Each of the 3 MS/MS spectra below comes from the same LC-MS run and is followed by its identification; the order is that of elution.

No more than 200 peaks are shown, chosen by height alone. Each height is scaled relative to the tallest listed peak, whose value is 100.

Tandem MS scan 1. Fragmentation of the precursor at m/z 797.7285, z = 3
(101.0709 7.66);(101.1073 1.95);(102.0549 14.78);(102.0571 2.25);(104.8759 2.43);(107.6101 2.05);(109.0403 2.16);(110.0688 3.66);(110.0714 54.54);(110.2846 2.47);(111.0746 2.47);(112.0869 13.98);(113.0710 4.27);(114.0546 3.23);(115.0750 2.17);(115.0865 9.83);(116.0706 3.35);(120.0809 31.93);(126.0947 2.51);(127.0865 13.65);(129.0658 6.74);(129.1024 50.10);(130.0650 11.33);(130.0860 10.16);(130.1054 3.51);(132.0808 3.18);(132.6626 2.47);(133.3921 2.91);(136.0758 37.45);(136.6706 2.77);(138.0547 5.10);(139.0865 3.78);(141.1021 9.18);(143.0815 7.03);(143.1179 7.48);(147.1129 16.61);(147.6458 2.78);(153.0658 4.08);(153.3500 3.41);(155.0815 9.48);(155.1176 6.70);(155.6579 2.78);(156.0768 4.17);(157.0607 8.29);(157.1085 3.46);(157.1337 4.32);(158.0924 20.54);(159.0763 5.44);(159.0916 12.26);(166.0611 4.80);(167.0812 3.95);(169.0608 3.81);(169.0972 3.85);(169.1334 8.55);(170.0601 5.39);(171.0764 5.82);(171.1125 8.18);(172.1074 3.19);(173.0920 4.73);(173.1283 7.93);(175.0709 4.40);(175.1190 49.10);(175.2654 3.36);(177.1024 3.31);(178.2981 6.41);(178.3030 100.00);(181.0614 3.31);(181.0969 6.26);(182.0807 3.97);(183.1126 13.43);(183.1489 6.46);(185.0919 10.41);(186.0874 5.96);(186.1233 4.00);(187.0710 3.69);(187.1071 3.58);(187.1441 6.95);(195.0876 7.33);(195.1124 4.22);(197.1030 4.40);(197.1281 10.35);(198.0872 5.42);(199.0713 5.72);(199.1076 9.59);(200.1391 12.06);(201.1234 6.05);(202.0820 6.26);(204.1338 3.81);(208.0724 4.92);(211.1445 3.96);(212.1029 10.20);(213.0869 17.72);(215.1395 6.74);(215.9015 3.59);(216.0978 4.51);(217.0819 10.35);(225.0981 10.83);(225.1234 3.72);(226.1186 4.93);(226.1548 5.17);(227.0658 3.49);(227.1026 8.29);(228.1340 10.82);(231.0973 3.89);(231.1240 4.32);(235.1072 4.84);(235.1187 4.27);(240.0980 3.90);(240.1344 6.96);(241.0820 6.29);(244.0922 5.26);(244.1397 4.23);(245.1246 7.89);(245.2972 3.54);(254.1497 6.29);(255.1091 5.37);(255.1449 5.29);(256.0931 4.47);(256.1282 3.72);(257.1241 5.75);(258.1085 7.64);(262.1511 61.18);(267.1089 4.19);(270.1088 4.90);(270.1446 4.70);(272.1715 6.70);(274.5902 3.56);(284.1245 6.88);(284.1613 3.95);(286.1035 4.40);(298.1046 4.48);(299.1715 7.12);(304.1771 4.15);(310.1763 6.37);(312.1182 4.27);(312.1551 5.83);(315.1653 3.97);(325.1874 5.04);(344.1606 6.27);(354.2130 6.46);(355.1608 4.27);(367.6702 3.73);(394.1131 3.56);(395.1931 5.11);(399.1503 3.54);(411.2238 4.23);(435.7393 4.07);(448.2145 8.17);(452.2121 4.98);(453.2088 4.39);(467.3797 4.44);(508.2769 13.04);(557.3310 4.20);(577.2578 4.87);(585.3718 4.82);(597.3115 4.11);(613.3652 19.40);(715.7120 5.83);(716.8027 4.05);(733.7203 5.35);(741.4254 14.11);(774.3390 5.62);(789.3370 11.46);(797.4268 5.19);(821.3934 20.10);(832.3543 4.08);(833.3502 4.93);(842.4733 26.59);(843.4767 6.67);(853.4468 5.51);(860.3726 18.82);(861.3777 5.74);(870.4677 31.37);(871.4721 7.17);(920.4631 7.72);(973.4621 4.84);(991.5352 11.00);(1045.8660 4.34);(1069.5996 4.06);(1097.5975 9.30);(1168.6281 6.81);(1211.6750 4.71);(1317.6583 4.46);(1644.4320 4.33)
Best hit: LTRLEQELNAANIAM(ox)EEADSR picked at isotope +1, 98%
Theoretical neutral mass: 2389.1544 Da | Intensity explained: 28% | Bonds covered: 11 of 20 | Order taken from the database: L1-T2, L4-E5, L8-N9, A11-E16, A18-D19
Identified fragments: [(101.0709, "imm Q"), (102.0549, "imm E"), (112.0869, "imm R-NH3"), (157.1085, "y1-H2O"), (158.0924, "y1-NH3"), (175.1190, "y1"), (186.1233, "b3^2"), (187.1441, "a2"), (197.1281, "b2-H2O"), (215.1395, "b2"), (216.0978, "y4-NH3^2"), (244.1397, "y2-H2O"), (245.1246, "y2-NH3"), (257.1241, "int. NAA"), (262.1511, "y2"), (299.1715, "int. LNA"), (354.2130, "b3-NH3"), (435.7393, "b7^2"), (448.2145, "y4"), (577.2578, "y5"), (585.3718, "a5"), (613.3652, "b5"), (741.4254, "b6"), (789.3370, "y7-CH4SO"), (842.4733, "a7"), (843.4767, "a7+i"), (853.4468, "b7-NH3"), (860.3726, "y8-CH4SO"), (861.3777, "y8-CH4SO+i"), (870.4677, "b7"), (871.4721, "b7+i"), (973.4621, "y9-CH4SO"), (1069.5996, "a9"), (1097.5975, "b9"), (1168.6281, "b10")]

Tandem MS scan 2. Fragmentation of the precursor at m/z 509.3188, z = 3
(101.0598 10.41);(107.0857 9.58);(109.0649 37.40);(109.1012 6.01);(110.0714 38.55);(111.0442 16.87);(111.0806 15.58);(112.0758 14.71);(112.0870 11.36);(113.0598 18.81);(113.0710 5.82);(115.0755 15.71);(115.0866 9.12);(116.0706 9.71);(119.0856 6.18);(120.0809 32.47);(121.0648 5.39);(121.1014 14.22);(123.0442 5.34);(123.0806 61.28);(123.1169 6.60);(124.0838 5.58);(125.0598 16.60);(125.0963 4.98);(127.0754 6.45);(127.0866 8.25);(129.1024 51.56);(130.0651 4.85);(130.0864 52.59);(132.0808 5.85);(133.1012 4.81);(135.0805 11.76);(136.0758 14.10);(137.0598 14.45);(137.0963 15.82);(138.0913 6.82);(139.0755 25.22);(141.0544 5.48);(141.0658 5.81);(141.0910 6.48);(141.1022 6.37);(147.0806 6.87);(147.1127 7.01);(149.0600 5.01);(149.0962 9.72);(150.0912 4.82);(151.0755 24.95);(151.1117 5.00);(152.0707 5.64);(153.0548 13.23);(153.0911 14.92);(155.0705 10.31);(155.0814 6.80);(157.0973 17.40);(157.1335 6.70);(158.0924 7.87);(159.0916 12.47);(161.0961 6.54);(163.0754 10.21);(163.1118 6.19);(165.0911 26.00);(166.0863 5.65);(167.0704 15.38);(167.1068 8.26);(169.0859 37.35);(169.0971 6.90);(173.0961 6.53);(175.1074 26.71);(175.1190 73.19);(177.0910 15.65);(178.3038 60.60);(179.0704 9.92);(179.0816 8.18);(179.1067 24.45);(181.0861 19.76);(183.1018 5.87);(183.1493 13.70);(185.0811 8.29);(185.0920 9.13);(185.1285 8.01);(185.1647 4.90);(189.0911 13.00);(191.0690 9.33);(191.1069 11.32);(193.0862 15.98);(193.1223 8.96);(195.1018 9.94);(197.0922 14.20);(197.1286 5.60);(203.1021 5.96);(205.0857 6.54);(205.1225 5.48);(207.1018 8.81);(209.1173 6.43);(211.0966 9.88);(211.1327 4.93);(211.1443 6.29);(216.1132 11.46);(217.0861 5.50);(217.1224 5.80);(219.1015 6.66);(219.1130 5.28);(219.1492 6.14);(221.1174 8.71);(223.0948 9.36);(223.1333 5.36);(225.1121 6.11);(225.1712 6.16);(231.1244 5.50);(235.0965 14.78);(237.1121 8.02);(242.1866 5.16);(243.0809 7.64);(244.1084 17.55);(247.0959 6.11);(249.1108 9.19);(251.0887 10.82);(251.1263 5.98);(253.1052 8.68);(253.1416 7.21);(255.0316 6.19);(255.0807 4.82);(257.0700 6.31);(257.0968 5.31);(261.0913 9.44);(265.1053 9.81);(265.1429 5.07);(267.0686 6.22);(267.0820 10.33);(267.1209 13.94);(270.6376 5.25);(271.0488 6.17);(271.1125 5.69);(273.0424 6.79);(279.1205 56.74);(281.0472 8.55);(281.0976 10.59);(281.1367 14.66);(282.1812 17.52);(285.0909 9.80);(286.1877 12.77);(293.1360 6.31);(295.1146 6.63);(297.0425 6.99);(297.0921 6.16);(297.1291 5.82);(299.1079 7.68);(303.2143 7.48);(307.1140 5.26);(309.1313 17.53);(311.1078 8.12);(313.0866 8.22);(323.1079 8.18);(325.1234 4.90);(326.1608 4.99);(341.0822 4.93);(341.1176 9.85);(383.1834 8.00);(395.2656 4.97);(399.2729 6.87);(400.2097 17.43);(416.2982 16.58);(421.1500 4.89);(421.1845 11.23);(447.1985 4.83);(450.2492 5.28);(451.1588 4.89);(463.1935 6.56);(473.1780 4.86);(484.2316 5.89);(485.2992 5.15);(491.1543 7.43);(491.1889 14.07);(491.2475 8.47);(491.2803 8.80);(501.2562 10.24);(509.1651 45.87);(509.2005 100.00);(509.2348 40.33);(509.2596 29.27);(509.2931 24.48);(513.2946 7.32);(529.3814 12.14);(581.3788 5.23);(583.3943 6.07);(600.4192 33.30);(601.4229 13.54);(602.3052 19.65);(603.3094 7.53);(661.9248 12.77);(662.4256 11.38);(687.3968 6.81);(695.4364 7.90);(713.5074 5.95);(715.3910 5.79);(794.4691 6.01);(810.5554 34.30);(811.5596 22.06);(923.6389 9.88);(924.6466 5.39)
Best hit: TTGWRIPIALLKR picked at isotope +1, 99%
Theoretical neutral mass: 1523.9300 Da | Intensity explained: 16% | Bonds covered: 9 of 12 | Order taken from the database: G3-R5
Identified fragments: [(112.0870, "imm R-NH3"), (158.0924, "y1-NH3"), (159.0916, "imm W"), (175.1074, "a2"), (175.1190, "y1"), (185.0920, "b2-H2O"), (203.1021, "b2"), (286.1877, "y2-NH3"), (303.2143, "y2"), (399.2729, "y3-NH3"), (416.2982, "y3"), (529.3814, "y4"), (583.3943, "y5-NH3"), (600.4192, "y5"), (601.4229, "y5+i"), (602.3052, "b5"), (603.3094, "b5+i"), (661.9248, "y11^2"), (662.4256, "y11^2+i"), (687.3968, "a6"), (713.5074, "y6"), (715.3910, "b6"), (810.5554, "y7"), (811.5596, "y7+i"), (923.6389, "y8"), (924.6466, "y8+i")]

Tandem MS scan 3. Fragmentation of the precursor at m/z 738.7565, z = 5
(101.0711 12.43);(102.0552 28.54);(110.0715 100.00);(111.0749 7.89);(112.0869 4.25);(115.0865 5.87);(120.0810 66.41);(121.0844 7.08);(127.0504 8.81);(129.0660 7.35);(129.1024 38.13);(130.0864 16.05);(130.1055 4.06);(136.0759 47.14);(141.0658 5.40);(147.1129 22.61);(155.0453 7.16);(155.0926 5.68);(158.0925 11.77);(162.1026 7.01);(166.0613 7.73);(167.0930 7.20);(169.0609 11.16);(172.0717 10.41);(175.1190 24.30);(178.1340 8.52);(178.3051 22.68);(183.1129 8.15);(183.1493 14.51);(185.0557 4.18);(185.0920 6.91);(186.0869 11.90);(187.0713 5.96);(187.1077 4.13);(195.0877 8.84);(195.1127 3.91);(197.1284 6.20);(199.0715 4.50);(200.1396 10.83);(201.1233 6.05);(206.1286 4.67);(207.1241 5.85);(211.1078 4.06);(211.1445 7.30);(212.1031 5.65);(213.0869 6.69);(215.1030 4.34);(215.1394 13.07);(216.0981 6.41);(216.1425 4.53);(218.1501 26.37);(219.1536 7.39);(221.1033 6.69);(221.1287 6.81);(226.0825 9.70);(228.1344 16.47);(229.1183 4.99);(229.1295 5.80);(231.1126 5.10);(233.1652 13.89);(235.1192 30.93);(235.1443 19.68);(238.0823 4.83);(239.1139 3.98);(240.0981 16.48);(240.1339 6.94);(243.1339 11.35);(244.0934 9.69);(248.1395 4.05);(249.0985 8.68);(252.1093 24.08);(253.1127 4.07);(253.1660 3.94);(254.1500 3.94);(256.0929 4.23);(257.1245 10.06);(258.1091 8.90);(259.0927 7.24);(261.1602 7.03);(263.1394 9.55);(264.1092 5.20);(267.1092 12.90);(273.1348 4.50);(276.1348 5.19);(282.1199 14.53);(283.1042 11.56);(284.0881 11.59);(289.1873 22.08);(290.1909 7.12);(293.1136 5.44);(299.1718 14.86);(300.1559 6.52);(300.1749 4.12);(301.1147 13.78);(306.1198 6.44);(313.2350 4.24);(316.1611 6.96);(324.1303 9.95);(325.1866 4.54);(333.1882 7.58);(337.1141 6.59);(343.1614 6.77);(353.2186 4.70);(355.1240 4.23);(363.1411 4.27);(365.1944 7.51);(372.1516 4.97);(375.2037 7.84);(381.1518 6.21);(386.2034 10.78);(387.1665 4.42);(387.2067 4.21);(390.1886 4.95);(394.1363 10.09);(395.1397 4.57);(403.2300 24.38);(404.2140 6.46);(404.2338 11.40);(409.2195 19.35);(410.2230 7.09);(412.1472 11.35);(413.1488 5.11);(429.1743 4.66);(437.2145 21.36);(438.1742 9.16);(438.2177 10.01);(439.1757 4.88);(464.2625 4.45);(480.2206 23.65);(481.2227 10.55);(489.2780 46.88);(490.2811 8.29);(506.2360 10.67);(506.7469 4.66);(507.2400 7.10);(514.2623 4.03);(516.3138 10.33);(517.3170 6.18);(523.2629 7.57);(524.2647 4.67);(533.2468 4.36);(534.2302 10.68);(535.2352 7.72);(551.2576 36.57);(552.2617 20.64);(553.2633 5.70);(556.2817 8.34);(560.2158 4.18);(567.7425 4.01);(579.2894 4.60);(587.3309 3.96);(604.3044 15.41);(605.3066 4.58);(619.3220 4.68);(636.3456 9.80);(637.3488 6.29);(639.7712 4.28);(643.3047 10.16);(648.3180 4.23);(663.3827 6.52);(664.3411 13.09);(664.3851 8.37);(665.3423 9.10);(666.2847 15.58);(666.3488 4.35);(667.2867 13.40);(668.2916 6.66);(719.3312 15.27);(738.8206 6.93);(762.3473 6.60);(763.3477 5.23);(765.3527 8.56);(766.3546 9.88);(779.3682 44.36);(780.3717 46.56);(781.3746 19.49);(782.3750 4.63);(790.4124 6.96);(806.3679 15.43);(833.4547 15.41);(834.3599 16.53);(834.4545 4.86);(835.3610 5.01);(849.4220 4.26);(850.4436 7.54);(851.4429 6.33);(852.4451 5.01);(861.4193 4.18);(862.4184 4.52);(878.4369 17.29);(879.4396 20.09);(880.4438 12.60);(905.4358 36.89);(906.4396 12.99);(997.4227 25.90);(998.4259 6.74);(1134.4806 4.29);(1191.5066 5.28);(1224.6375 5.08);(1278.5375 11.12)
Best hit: VYEEIRDPHLKELSQTFDPLSGHYDDDGVSAR picked at isotope +1, 90%
Theoretical neutral mass: 3687.7441 Da | Intensity explained: 28% | Bonds covered: 13 of 31 | Order taken from the database: V1-Y2, E3-R6, P8-L20, G28-V29, S30-A31
Identified fragments: [(101.0711, "imm Q"), (102.0552, "imm E"), (110.0715, "imm H"), (111.0749, "imm H+i"), (112.0869, "imm R-NH3"), (120.0810, "imm F"), (121.0844, "imm F+i"), (136.0759, "imm Y"), (158.0925, "y1-NH3"), (175.1190, "y1"), (229.1295, "y2-NH3"), (235.1443, "a2"), (263.1394, "b2"), (264.1092, "int. SGH-H2O"), (282.1199, "int. SGH"), (316.1611, "y3-NH3"), (333.1882, "y3"), (489.2780, "y5"), (490.2811, "y5+i"), (514.2623, "int. EIRD"), (567.7425, "y10^2"), (604.3044, "y6"), (605.3066, "y6+i"), (639.7712, "y12^2"), (719.3312, "y7"), (790.4124, "b6"), (834.3599, "y8"), (835.3610, "y8+i"), (905.4358, "b7"), (906.4396, "b7+i"), (997.4227, "y9"), (998.4259, "y9+i"), (1134.4806, "y10"), (1191.5066, "y11"), (1278.5375, "y12")]

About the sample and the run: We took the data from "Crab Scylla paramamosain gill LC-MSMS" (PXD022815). The origin of the sample is Scylla paramamosain. Digest: trypsin. These are HCD spectra acquired on Orbitrap Fusion Lumos.